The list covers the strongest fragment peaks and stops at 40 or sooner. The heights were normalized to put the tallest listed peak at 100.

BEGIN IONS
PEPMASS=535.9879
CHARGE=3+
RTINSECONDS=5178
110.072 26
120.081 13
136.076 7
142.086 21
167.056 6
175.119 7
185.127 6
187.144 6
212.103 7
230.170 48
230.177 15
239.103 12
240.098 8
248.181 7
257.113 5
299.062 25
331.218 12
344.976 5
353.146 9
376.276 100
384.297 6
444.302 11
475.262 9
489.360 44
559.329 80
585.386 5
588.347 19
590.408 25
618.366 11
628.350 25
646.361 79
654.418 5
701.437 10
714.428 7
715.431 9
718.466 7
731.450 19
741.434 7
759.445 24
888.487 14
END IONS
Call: [+229.1629]-TLDSLEQTIK[+229.1629], probability 99%
Calculated monoisotopic mass: 1604.9391 Da; Intensity explained: 68%; Backbone bonds with an ion: 9 of 9; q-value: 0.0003; Protein match: Sickle tail protein homolog (KIAA1217, Q5T5P2); Protein positions: 1665-1674; Observed mass: 1604.942 Da; Stretches of unproven order: none
Annotation: 376.276 is y1 +K[+229.1629], 489.360 is y2 +I, 590.408 is y3 +T, 718.466 is y4 +Q, 331.218 is b1 +[+229.1629]-T, 444.302 is b2 +L, 559.329 is b3 +D, 646.361 is b4 +S, 759.445 is b5 +L, 888.487 is b6 +E, 701.437 is y4-NH3, 628.350 is b4-H2O, 741.434 is b5-H2O, 618.366 is a4, 731.450 is a5, 230.170 is tag ion

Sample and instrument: In terms of species, the sample is from Homo sapiens. Methanol/chloroform precipitation, urea lysis, LysC/trypsin digestion, C18 SepPak desalting, TMT labelling, pooling, high-pH reversed-phase fractionation (8 fractions); Q Exactive HF. Recorded for this sample: run type: fraction series; material: cells; fraction: 4. Enzyme used for proteolysis: trypsin. The measurements used Q Exactive HF as the mass spectrometer and HCD for fragmentation.